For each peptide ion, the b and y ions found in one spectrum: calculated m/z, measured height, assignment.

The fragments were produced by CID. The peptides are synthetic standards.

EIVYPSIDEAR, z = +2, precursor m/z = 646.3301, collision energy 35
mz[243.134] = 5 [b2], mz[246.156] = 1 [y2], mz[302.158] = 1 [y5++], mz[342.202] = 10 [b3],
mz[375.199] = 1 [y3], mz[394.201] = 8 [y7++], mz[475.733] = 12 [y8++], mz[490.226] = 5 [y4],
mz[505.266] = 13 [b4], mz[525.267] = 3 [y9++], mz[581.809] = 1 [y10++], mz[602.318] = 1 [b5],
mz[603.310] = 2 [y5], mz[689.350] = 1 [b6], mz[690.342] = 5 [y6], mz[787.394] = 100 [y7],
mz[802.435] = 1 [b7], mz[917.461] = 1 [b8], mz[950.458] = 23 [y8], mz[1046.504] = 1 [b9],
mz[1049.526] = 13 [y9], mz[1117.541] = 1 [b10], mz[1162.610] = 1 [y10]

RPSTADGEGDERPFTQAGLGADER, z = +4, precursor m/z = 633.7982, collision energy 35
mz[210.098] = 1 [y3++], mz[254.161] = 1 [b2], mz[257.143] = 1 [b5++], mz[274.127] = 1 [y5++],
mz[304.162] = 6 [y2], mz[330.669] = 5 [y6++], mz[341.193] = 1 [b3], mz[343.167] = 1 [b7++],
mz[359.180] = 6 [y7++], mz[394.698] = 4 [y8++], mz[407.688] = 7 [b8++], mz[419.188] = 10 [y3],
mz[436.199] = 3 [b9++], mz[442.241] = 1 [b4], mz[458.728] = 3 [y9++], mz[473.244] = 2 [y13+++],
mz[490.226] = 16 [y4], mz[493.712] = 3 [b10++], mz[509.252] = 1 [y10++], mz[513.278] = 2 [b5],
mz[516.258] = 1 [y14+++], mz[539.581] = 4 [b15+++], mz[547.247] = 89 [y5], mz[554.601] = 2 [y15+++],
mz[558.234] = 5 [b11++], mz[573.608] = 3 [y16+++], mz[582.268] = 14 [b16+++], mz[582.786] = 14 [y11++],
mz[616.622] = 21 [y17+++], mz[628.305] = 4 [b6], mz[660.331] = 9 [y6], mz[662.649] = 59 [b19+++],
mz[681.656] = 34 [b20+++], mz[685.326] = 2 [b7], mz[697.651] = 1 [y20+++], mz[705.335] = 12 [b21+++],
mz[709.363] = 3 [y13++], mz[717.353] = 19 [y7], mz[731.333] = 1 [y21+++], mz[743.677] = 3 [b22+++],
mz[758.345] = 11 [b14++], mz[760.344] = 1 [y22+++], mz[786.691] = 3 [b23+++], mz[788.390] = 8 [y8],
mz[792.695] = 1 [y23+++], mz[808.869] = 6 [b15++], mz[814.369] = 4 [b8], mz[831.398] = 5 [y15++],
mz[859.908] = 8 [y16++], mz[871.390] = 1 [b9], mz[872.898] = 19 [b16++], mz[908.416] = 15 [b17++],
mz[916.448] = 1 [y9], mz[924.430] = 1 [y17++], mz[936.927] = 100 [b18++], mz[952.940] = 1 [y18++],
mz[986.417] = 2 [b10], mz[993.469] = 3 [b19++], mz[1010.454] = 1 [y19++], mz[1017.496] = 1 [y10],
mz[1021.980] = 1 [b20++], mz[1057.499] = 1 [b21++], mz[1096.496] = 1 [y21++], mz[1115.460] = 1 [b11],
mz[1164.564] = 1 [y11], mz[1188.539] = 1 [y23++], mz[1271.561] = 1 [b12], mz[1368.614] = 1 [b13],
mz[1546.761] = 1 [y14]

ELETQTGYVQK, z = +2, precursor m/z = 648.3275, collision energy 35
mz[243.134] = 6 [b2], mz[275.171] = 16 [y2], mz[372.177] = 7 [b3], mz[374.240] = 31 [y3],
mz[412.219] = 1 [y7++], mz[462.743] = 15 [y8++], mz[473.224] = 4 [b4], mz[527.264] = 13 [y9++],
mz[537.303] = 25 [y4], mz[594.325] = 70 [y5], mz[601.283] = 12 [b5], mz[695.372] = 100 [y6],
mz[702.330] = 10 [b6], mz[759.352] = 4 [b7], mz[823.431] = 36 [y7], mz[922.415] = 9 [b8],
mz[924.479] = 52 [y8], mz[1021.484] = 10 [b9], mz[1053.521] = 27 [y9], mz[1149.542] = 9 [b10],
mz[1166.605] = 1 [y10]